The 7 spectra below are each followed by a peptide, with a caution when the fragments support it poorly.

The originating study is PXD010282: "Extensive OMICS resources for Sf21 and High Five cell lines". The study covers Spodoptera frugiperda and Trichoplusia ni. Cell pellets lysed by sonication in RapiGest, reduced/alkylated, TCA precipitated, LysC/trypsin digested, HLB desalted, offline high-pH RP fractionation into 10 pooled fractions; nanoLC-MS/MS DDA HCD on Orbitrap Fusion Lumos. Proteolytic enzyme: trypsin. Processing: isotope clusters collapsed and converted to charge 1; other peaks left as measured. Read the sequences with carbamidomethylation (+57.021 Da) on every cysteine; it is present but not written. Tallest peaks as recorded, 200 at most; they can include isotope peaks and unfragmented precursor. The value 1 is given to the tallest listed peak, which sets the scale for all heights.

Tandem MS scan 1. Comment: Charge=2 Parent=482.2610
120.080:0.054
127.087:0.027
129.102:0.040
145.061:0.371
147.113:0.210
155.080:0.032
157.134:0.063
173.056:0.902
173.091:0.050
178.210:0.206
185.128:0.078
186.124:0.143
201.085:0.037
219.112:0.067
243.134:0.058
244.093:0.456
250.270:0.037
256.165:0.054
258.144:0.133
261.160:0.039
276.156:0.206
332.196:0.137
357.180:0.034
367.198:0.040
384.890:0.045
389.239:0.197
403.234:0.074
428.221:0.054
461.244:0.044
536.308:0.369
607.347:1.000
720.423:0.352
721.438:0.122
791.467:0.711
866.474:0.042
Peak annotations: 120.080 (imm F) | 129.102 (y1-H2O) | 145.061 (a1) | 147.113 (y1) | 157.134 (AI-CO internal) | 173.056 (b1) | 185.128 (AI internal) | 219.112 (AF internal) | 243.134 (LE internal) | 244.093 (b2) | 256.165 (AIA internal) | 258.144 (y2-H2O) | 261.160 (FL internal) | 276.156 (y2) | 332.196 (IAF internal) | 357.180 (b3) | 389.239 (y3) | 403.234 (AIAF internal) | 536.308 (y4) | 607.347 (y5) | 720.423 (y6) | 791.467 (y7)
Peptide matches:
1. (+43.01)-EAIAFLEK | 0.90
Chemical formula: C44H70N10O14; Calculated mass: 962.5073 Da; Precursor error: +0.2 ppm; Intensity explained: 86%; Bonds covered: 7 of 7; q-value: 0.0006; Residues whose order the peaks leave open: none

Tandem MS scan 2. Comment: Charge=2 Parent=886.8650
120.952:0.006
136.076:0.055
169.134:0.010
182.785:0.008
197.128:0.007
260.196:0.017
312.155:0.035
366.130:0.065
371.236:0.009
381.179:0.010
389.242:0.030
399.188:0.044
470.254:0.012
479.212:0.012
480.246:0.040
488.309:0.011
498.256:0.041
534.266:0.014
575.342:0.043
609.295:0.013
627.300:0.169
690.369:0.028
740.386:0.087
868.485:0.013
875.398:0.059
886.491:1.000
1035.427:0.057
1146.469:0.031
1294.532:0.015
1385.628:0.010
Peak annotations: 136.076 (imm Y) | 260.196 (y2) | 366.130 (b3) | 479.212 (b4) | 534.266 (y4) | 875.398 (y7) | 1035.427 (y8) | 1146.469 (y9-NH3) | 1294.532 (y10)
Peptide matches:
1. SDYLMQCPEN(+0.98)NCIK | 0.75
2. SDYLMQCPENN(+0.98)CIK | 0.10

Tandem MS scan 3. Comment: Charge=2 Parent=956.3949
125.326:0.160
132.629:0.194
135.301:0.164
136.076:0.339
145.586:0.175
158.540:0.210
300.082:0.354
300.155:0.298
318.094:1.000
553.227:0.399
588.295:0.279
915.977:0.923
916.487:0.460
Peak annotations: 136.076 (imm Y) | 300.082 (b3-H2O) | 318.094 (b3) | 553.227 (y5) | 588.295 (y6-CH4SO)
Peptide matches:
1. DSDYADFTSAWVM(+15.99)SDGK at M+1 | 0.60

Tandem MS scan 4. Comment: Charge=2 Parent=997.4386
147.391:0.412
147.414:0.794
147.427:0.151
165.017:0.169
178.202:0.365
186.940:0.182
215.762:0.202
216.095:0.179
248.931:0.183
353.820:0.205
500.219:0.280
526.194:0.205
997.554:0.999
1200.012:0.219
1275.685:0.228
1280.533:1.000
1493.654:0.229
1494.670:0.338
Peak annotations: 216.095 (b2) | 500.219 (b4) | 1280.533 (y12) | 1493.654 (y14)
Peptide matches:
1. SQFHNVSSQAESDANSER at M+1 | 0.60

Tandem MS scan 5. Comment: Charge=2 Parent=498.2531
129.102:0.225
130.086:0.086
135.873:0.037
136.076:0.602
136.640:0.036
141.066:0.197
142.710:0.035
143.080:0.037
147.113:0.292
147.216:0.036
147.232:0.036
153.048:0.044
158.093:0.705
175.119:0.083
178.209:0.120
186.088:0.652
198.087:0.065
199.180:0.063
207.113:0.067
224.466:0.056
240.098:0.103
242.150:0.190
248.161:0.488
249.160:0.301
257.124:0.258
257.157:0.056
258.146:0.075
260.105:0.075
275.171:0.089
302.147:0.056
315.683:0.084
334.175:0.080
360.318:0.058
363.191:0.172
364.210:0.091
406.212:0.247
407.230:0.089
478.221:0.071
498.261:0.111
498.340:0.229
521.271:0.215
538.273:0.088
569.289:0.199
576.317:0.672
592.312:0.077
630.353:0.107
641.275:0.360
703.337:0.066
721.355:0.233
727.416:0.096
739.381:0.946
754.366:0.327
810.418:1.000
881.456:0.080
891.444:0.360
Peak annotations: 129.102 (y1-H2O) | 130.086 (y1-NH3) | 136.076 (imm Y) | 143.080 (AA internal) | 147.113 (y1) | 158.093 (a2) | 186.088 (b2) | 240.098 (b3-NH3) | 257.124 (b3) | 258.146 (y2-NH3) | 260.105 (MQ internal) | 275.171 (y2) | 334.175 (YGL internal) | 406.212 (y3) | 576.317 (y5) | 739.381 (y6) | 810.418 (y7) | 881.456 (y8)
Peptide matches:
1. NAAYGLMQK | 0.99
Chemical formula: C43H70N12O13S; Calculated mass: 994.4906 Da; Precursor error: +1.0 ppm; Intensity explained: 55%; Bonds covered: 7 of 8; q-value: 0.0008; Residues whose order the peaks leave open: G5-L6

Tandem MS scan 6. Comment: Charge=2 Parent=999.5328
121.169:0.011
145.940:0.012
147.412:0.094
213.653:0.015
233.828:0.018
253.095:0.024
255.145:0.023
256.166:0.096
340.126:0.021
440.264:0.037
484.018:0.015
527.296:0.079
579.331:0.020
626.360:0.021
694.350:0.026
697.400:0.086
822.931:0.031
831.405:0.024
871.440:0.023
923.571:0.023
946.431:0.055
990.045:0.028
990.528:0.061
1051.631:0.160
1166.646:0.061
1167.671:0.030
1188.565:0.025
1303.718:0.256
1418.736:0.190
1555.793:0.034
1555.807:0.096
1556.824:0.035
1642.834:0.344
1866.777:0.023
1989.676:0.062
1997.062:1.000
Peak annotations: 253.095 (HD internal) | 255.145 (y2-NH3) | 256.166 (b3) | 340.126 (SHD internal) | 440.264 (y4) | 527.296 (y5) | 579.331 (b6) | 626.360 (y6) | 694.350 (b7) | 697.400 (y7) | 831.405 (b8) | 871.440 (y16^2) | 923.571 (y9) | 946.431 (b9) | 990.045 (precursor-H2O^2) | 990.528 (precursor-NH3^2) | 1051.631 (y10) | 1166.646 (y11) | 1303.718 (y12) | 1418.736 (y13) | 1555.793 (y14) | 1642.834 (y15) | 1997.062 (precursor)
Peptide matches:
1. AALVSHDHDQLLAVSPAPR at M+1 | 0.99
Chemical formula: C87H141N27O27; Calculated mass: 1996.0490 Da; Intensity explained: 85%; Bonds covered: 12 of 18; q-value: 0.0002; Residues whose order the peaks leave open: A1-L3, P16-R19

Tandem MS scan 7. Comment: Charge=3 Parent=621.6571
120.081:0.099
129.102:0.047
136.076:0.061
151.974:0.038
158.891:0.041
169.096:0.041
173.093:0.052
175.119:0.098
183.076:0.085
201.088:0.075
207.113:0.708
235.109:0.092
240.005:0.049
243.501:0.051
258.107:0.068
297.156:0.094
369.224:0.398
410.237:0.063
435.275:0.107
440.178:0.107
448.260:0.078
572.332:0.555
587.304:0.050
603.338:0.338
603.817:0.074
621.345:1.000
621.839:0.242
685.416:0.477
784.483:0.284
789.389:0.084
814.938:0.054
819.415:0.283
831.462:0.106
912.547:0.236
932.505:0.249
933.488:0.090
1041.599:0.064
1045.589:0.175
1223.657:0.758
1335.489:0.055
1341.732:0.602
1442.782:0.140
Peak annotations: 120.081 (imm F) | 175.119 (y1) | 207.113 (a2) | 235.109 (b2) | 297.156 (PAQ internal) | 369.224 (y3) | 603.338 (y5) | 819.415 (y7) | 932.505 (y8) | 1045.589 (y9) | 1341.732 (y12) | 1442.782 (y13)
Peptide matches:
1. SFGQTPAQLLSEPHPPR at M+1 | 0.99
Chemical formula: C83H128N24O25; Calculated mass: 1860.9482 Da; Intensity explained: 39%; Bonds covered: 9 of 16; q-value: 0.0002; Residues whose order the peaks leave open: S1-F2, G3-Q4, P6-Q8, S11-E12, P13-H14